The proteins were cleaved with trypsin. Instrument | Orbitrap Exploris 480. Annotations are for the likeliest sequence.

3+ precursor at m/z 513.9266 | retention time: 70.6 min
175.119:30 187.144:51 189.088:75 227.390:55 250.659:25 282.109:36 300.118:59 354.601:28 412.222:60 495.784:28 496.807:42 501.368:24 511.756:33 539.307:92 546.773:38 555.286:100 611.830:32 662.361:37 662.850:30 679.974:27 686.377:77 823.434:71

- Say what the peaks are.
  175.119: y1 | 539.307: y5 | 686.377: y6 | 823.434: y7 | 412.222: y7++ | 555.286: y10++ | 611.830: y11++ | 546.773: y10-NH3++ | 300.118: b3-H2O | 189.088: a2

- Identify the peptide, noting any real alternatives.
  DTTISAQHFGHAVR (0.99)

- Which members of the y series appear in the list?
  y1, y5, y6, y7, y10 and y11.

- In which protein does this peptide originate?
  Probable nitronate monooxygenase (fabK, A0A0H2ZNM6), residues 217 to 230.

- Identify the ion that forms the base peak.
  That's y10++ at m/z 555.286, in other words the last 10 residues (SAQHFGHAVR), charge 2+.

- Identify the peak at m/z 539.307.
  Peak m/z 539.307 -> y5: the last 5 residues (GHAVR), charge 1+.